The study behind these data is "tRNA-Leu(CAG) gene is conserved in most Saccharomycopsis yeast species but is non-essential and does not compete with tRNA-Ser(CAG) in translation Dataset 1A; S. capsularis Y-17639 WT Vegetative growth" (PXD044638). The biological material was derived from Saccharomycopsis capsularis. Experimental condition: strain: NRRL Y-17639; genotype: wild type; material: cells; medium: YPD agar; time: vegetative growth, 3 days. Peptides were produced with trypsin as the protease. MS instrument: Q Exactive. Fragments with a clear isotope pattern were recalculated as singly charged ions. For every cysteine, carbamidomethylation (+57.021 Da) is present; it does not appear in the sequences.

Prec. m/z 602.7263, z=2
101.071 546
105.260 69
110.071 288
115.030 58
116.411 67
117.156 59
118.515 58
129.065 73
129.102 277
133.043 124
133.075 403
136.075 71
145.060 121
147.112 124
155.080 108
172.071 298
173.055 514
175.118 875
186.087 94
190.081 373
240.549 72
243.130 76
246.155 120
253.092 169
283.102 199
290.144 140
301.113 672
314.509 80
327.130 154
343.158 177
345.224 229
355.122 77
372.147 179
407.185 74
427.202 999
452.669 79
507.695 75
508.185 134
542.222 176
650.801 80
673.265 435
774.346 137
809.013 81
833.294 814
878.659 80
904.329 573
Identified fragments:
ion	m/z
imm. Q	101.07
imm. H	110.07
imm. C(cam)	133.04
a2	145.06
b2	173.06
y1	175.12
internal GQ	186.09
internal DH	253.09
b3-18	283.10
y2	290.14
b3	301.11
b4-17	355.12
b4	372.15
y3	427.20
y7^2	452.67
y8-18^2	507.70
y8-17^2	508.19
y4	542.22
y5	673.27
y6	833.29
y7	904.33
Putative peptide: DGQACMDHDR
Match probability: 0.99
PTMs: only the fixed ones; Calculated monoisotopic mass: 1203.4397 Da; Precursor error: -1.4 ppm; Matched intensity: 68%; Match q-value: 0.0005; Source protein: leucine--tRNA ligase (DASC09_010400, A0AAV5QFK0); Position in protein: 274-283